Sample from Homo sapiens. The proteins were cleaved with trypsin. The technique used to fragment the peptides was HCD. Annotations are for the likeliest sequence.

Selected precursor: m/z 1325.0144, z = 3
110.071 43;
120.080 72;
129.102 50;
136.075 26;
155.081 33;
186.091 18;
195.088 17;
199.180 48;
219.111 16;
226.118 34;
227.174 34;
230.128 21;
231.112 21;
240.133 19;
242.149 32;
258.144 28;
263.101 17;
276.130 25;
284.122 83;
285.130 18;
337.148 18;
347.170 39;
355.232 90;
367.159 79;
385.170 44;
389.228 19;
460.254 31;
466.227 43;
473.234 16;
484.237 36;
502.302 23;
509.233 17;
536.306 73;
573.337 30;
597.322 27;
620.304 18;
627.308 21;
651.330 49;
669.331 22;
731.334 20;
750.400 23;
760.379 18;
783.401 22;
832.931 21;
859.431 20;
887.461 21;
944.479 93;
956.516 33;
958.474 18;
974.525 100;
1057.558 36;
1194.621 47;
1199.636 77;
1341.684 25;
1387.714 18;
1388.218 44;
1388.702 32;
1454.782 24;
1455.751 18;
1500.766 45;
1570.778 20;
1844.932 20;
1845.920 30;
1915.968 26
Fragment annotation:
y4: 536.306
y5 +D: 651.330
y6 +V: 750.400
y7 +H: 887.461
y8 +G: 944.479
y9 +I: 1057.558
y10 +H: 1194.621
y11 +F: 1341.684
y12 +L: 1454.782
y16: 1844.932
y17 +A: 1915.968
y17^2: 958.474
y25^2: 1387.714
b2 +II: 227.174
b3 +Q: 355.232
b4 +F: 502.302
b5 +A: 573.337
b9: 974.525
b11 +PQ: 1199.636
y1-H2O: 129.102
y2-H2O: 258.144
b9-H2O: 956.516
b15-H2O^2: 783.401
b16-H2O^2: 832.931
a2: 199.180
int PG: 155.081
int GH: 195.088
int FA: 219.111
int PQ: 226.118
int IQ: 242.149
int FD: 263.101
int PGE: 284.122
int QFA: 347.170
int PGET: 385.170
int IQFA: 460.254
int PGETV: 484.237
int PQPGE: 509.233
int PGETVI: 597.322
imm. H: 110.071
imm. F: 120.080
imm. Y: 136.075
y25^2 isotope: 1388.218
y16 isotope: 1845.920
Sequences that fit:
1. IIQFASGKEPQPGETVIYVAGAFDLFHIGHVDFLEK [90%]
Precursor mass error: -6.2 ppm; Bonds covered: 17 of 35; Protein match: Ethanolamine-phosphate cytidylyltransferase (PCYT2, Q99447); Location: 200-235; Species: Homo sapiens